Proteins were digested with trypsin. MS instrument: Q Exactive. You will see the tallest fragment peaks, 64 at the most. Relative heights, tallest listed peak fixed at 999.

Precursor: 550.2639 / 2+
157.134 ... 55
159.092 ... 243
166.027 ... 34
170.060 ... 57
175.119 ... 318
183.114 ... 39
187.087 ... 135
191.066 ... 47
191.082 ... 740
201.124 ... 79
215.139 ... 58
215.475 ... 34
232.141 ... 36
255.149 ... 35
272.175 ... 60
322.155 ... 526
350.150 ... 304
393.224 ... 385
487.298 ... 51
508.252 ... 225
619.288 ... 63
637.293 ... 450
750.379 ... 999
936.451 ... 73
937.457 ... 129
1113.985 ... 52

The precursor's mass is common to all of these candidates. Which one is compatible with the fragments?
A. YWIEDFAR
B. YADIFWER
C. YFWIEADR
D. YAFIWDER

YWIEDFAR, listed as A.

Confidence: 99%
Matched peaks:
mz,ion
750.379,y6
322.155,a2
637.293,y5
393.224,y3
175.119,y1
350.150,b2
159.092,W immonium
508.252,y4
936.451,y7
619.288,y5-H2O